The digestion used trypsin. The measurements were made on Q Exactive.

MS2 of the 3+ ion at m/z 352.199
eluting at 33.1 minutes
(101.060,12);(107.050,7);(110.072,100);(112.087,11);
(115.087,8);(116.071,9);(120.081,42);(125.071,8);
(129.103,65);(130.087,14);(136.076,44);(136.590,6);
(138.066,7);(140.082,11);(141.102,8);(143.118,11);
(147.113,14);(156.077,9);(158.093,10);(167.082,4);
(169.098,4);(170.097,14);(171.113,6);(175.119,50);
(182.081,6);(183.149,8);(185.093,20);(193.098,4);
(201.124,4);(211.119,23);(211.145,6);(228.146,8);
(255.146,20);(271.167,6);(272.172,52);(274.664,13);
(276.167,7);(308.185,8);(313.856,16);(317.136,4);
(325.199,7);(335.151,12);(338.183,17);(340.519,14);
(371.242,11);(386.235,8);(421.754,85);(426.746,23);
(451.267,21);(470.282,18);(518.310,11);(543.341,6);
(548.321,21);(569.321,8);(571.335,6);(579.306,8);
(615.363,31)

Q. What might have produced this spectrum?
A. {"DPARPFVPR": "99%"}

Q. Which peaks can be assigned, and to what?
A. 175.119: y1, 272.172: y2, 136.590: y2²⁺, 371.242: y3, 518.310: y4, 615.363: y5, 308.185: y5²⁺, 386.235: y6²⁺, 421.754: y7²⁺, 470.282: y8²⁺, 313.856: y8³⁺, 158.093: y1-NH3, 255.146: y2-NH3, 185.093: a2, 325.199: int. PAR, 569.321: int. PARPF, 112.087: imm. R-NH3, 120.081: imm. F